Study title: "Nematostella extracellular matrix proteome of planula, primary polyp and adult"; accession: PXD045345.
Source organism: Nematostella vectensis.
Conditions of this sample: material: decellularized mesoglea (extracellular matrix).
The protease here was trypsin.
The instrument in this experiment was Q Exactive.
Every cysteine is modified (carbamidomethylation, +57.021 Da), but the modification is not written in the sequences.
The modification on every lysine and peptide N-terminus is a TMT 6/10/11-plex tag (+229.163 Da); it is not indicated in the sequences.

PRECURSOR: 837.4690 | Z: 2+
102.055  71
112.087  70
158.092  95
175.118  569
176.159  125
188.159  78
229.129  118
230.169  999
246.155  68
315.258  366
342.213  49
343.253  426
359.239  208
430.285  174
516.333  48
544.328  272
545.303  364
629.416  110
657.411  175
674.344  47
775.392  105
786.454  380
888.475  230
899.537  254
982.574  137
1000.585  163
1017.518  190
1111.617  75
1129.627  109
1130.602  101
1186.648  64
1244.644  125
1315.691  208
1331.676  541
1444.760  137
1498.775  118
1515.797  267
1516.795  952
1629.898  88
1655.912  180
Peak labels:
* 102.055 = imm E
* 112.087 = imm R-NH3
* 158.092 = y1-NH3
* 175.118 = y1
* 229.129 = y2-NH3
* 230.169 = whole tag
* 246.155 = y2
* 315.258 = a1
* 342.213 = y3-NH3
* 343.253 = b1
* 359.239 = y3
* 430.285 = b2
* 516.333 = a3
* 544.328 = b3
* 545.303 = y5
* 629.416 = a4
* 657.411 = b4
* 674.344 = y6
* 775.392 = y7
* 786.454 = b5
* 888.475 = y8
* 899.537 = b6
* 982.574 = b7-H2O
* 1000.585 = b7
* 1017.518 = y9
* 1111.617 = b8-H2O
* 1129.627 = b8
* 1130.602 = y10
* 1186.648 = b9
* 1244.644 = y11
* 1315.691 = b10
* 1331.676 = y12
Candidate: ISNIELTEGEIAR [firm]
Modifications: only the fixed ones
Chemical formula: C69[13C]4H125N18[15N]O25
Precursor mass error: +2.1 ppm
Explained intensity: 78%
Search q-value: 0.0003
From protein: Ig-like domain-containing protein (NEMVEDRAFT_v1g81070, A7RGM2)
Protein positions: 462-474
Protein's organism: Nematostella vectensis
Precursor neutral mass: 1672.923 Da